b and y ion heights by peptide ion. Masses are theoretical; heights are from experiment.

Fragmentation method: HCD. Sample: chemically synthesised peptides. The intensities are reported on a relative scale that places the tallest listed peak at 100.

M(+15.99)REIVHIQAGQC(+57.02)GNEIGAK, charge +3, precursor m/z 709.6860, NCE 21
```text
    147.113: 4% = y1
    275.171: 4% = y3
    391.703: 13% = b6++
    448.245: 26% = b7++
    512.274: 43% = b8++
    547.792: 28% = b9++
    576.303: 7% = b10++
    616.788: 7% = y12++
    640.332: 15% = b11++
    673.330: 29% = y13++
    688.362: 100% = y7
    720.348: 6% = b12++
    741.860: 5% = y14++
    782.398: 16% = b6
    848.393: 6% = y8
    870.401: 15% = b15++
    926.943: 7% = b16++
    955.454: 5% = b17++
    976.452: 5% = y9
    990.973: 7% = b18++
    1033.473: 14% = y10
    1104.510: 17% = y11
    1232.569: 6% = y12
```

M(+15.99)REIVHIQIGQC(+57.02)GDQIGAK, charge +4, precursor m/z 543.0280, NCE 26
```text
    147.113: 11% = y1
    218.150: 3% = y2
    275.171: 35% = y3
    316.174: 2% = y6++
    388.255: 19% = y4
    391.703: 4% = b6++
    398.553: 4% = b10+++
    424.700: 25% = y8++
    441.240: 7% = b11+++
    448.245: 4% = b7++
    512.274: 75% = b8++
    516.314: 25% = y5
    551.933: 3% = b14+++
    568.816: 60% = b9++
    597.327: 92% = b10++
    631.341: 33% = y6
    645.339: 3% = b5
    661.356: 100% = b11++
    688.362: 86% = y7
    741.371: 8% = b12++
    769.882: 4% = b13++
    782.398: 3% = b6
    827.395: 9% = b14++
    848.393: 34% = y8
    891.425: 11% = b15++
    895.482: 7% = b7
```

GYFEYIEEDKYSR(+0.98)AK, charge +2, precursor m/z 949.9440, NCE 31
```text
    147.113: 33% = y1
    218.150: 100% = y2
    221.092: 62% = b2
    368.160: 100% = b3
    375.235: 6% = y3
    462.267: 22% = y4
    497.203: 94% = b4
    625.330: 19% = y5
    660.266: 54% = b5
    701.846: 27% = y11++
    753.425: 30% = y6
    766.367: 17% = y12++
    773.350: 22% = b6
    839.902: 35% = y13++
    868.452: 27% = y7
    902.393: 5% = b7
    997.495: 36% = y8
    1031.436: 6% = b8
    1126.537: 76% = y9
    1239.622: 61% = y10
    1402.685: 32% = y11
    1437.621: 18% = b11
```

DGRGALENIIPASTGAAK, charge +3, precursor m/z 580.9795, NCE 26
```text
    351.693: 26% = y8++
    407.196: 16% = b8++
    408.235: 4% = y9++
    463.738: 21% = b9++
    520.280: 2% = b10++
    534.288: 3% = y6
    570.299: 2% = b6
    605.325: 2% = y7
    699.342: 4% = b7
    702.378: 100% = y8
    813.385: 30% = b8
    815.462: 7% = y9
    926.469: 39% = b9
    1039.553: 10% = b10
```

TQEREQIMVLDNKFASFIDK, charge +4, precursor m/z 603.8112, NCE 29
```text
    147.113: 16% = y1
    230.114: 28% = b2
    262.140: 29% = y2
    322.654: 4% = b5++
    359.156: 1% = b3
    375.224: 8% = y3
    386.683: 37% = b6++
    414.219: 3% = y7++
    443.225: 26% = b7++
    478.266: 6% = y8++
    508.745: 13% = b8++
    509.934: 1% = y13+++
    515.257: 6% = b4
    522.292: 7% = y4
    535.287: 43% = y9++
    558.279: 8% = b9++
    592.801: 22% = y10++
    609.324: 18% = y5
    644.300: 8% = b5
    649.343: 61% = y11++
    680.361: 33% = y6
    685.363: 8% = y17+++
    698.877: 79% = y12++
    728.377: 100% = y18+++
    764.397: 78% = y13++
    771.063: 29% = y19+++
    772.358: 63% = b6
    820.939: 15% = y14++
    827.430: 62% = y7
    885.442: 43% = b7
    955.525: 7% = y8
    1016.483: 19% = b8
    1019.507: 4% = b17++
    1069.568: 5% = y9
    1115.551: 9% = b9
    1184.595: 11% = y10
    1297.679: 5% = y11
```

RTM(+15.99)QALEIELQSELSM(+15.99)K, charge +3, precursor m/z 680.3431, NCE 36
```text
    147.113: 7% = y1
    267.129: 12% = b4++
    294.148: 14% = y2
    302.647: 27% = b5++
    312.157: 3% = y5++
    359.189: 9% = b6++
    381.180: 29% = y3
    405.191: 5% = b3
    423.711: 12% = b7++
    480.253: 4% = b8++
    494.264: 17% = y4
    533.250: 16% = b4
    544.774: 3% = b9++
    604.287: 34% = b5
    623.307: 8% = y5
    710.339: 31% = y6
    717.371: 34% = b6
    718.371: 9% = y12++
    838.398: 14% = y7
    846.414: 100% = b7
    951.482: 13% = y8
    959.498: 20% = b8
    1080.524: 6% = y9
    1088.541: 35% = b9
    1193.608: 2% = y10
    1201.625: 5% = b10
```

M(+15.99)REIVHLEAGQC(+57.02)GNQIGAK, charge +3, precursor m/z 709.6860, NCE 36
```text
    147.113: 15% = y1
    218.150: 9% = y2
    275.171: 34% = y3
    388.255: 16% = y4
    391.703: 96% = b6++
    433.186: 1% = b3
    448.245: 24% = b7++
    512.766: 37% = b8++
    546.270: 13% = b4
    548.284: 16% = b9++
    576.795: 12% = b10++
    630.357: 5% = y6
    640.824: 17% = b11++
    645.339: 100% = b5
    687.378: 18% = y7
    720.840: 5% = b12++
    741.860: 3% = y14++
    749.350: 7% = b13++
    782.398: 30% = b6
    806.372: 10% = b14++
    847.409: 23% = y8
    870.401: 8% = b15++
    895.482: 5% = b7
    955.454: 1% = b17++
    975.468: 4% = y9
    1024.524: 4% = b8
    1032.489: 25% = y10
    1095.562: 1% = b9
    1103.526: 24% = y11
    1152.583: 1% = b10
    1232.569: 17% = y12
    1345.653: 4% = y13
```

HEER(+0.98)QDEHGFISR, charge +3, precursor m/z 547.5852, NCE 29
```text
    175.119: 6% = y1
    262.151: 5% = y2
    267.109: 44% = b2
    358.696: 65% = y6++
    375.235: 8% = y3
    423.217: 56% = y7++
    522.303: 25% = y4
    531.715: 15% = b8++
    544.760: 39% = y9++
    560.226: 5% = b9++
    579.325: 100% = y5
    687.823: 18% = y11++
    716.384: 26% = y6
    752.345: 25% = y12++
    796.322: 20% = b6
    845.426: 13% = y7
    960.453: 7% = y8
    1088.512: 15% = y9
```

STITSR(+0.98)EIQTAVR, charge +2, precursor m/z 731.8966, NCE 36
```text
    175.119: 37% = y1
    189.087: 49% = b2
    274.187: 12% = y2
    302.171: 11% = b3
    345.224: 18% = y3
    403.219: 20% = b4
    446.272: 39% = y4
    490.251: 2% = b5
    574.331: 57% = y5
    687.415: 64% = y6
    816.457: 100% = y7
    973.543: 14% = y8
    1060.575: 29% = y9
    1161.622: 29% = y10
    1274.706: 3% = y11
```

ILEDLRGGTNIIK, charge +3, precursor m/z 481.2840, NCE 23
```text
    147.113: 2% = y1
    227.175: 13% = b2
    260.197: 2% = y2
    471.245: 2% = b4
    486.303: 22% = y9++
    535.285: 1% = b10++
    543.817: 6% = y10++
    608.338: 100% = y11++
    664.880: 69% = y12++
    1069.564: 2% = b10
```

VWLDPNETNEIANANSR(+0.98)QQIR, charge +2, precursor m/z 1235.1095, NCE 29
```text
    175.119: 27% = y1
    286.155: 82% = b2
    288.203: 13% = y2
    399.239: 8% = b3
    416.262: 22% = y3
    514.266: 18% = b4
    544.320: 40% = y4
    701.405: 13% = y5
    725.362: 3% = b6
    788.437: 29% = y6
    854.404: 13% = b7
    902.480: 37% = y7
    955.452: 9% = b8
    973.517: 32% = y8
    978.480: 53% = y17++
    1027.482: 14% = b18++
    1069.495: 2% = b9
    1087.560: 53% = y9
    1092.536: 2% = y19++
    1158.597: 100% = y10
    1198.537: 12% = b10
    1271.682: 32% = y11
    1311.622: 7% = b11
    1382.659: 3% = b12
    1400.724: 13% = y12
    1514.767: 16% = y13
    1615.815: 16% = y14
    1955.953: 7% = y17
```

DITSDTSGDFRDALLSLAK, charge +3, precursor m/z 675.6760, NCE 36
```text
    147.113: 73% = y1
    218.150: 88% = y2
    229.118: 89% = b2
    330.166: 18% = b3
    331.234: 29% = y3
    418.266: 43% = y4
    531.350: 17% = y5
    567.338: 66% = y10++
    696.878: 9% = y13++
    747.402: 59% = y14++
    804.915: 37% = y15++
    830.498: 6% = y8
    848.431: 59% = y16++
    898.955: 100% = y17++
    1133.668: 18% = y10
```

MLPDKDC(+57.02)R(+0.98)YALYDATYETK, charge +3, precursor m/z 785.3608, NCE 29
```text
    147.113: 3% = y1
    245.132: 52% = b2
    248.160: 20% = y2
    377.203: 11% = y3
    457.212: 1% = b4
    540.266: 15% = y4
    590.760: 2% = b9++
    626.278: 6% = b10++
    641.314: 18% = y5
    669.317: 2% = y11++
    712.351: 30% = y6
    827.378: 59% = y7
    949.435: 3% = y15++
    990.441: 100% = y8
    1017.449: 4% = b8
    1055.475: 66% = y17++
    1103.526: 47% = y9
    1174.563: 26% = y10
    1337.626: 17% = y11
```

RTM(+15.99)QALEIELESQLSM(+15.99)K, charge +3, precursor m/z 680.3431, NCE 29
```text
    147.113: 5% = y1
    267.129: 5% = b4++
    294.148: 6% = y2
    302.647: 19% = b5++
    359.189: 10% = b6++
    381.180: 33% = y3
    423.711: 25% = b7++
    480.253: 13% = b8++
    494.264: 5% = y4
    533.250: 5% = b4
    544.774: 23% = b9++
    601.316: 4% = b10++
    604.287: 29% = b5
    622.323: 10% = y5
    709.355: 50% = y6
    717.371: 27% = b6
    718.371: 9% = y12++
    773.383: 4% = b13++
    838.398: 55% = y7
    846.414: 100% = b7
    951.482: 39% = y8
    959.498: 32% = b8
    1080.524: 22% = y9
    1088.541: 47% = b9
    1193.608: 6% = y10
    1201.625: 5% = b10
    1322.651: 4% = y11
```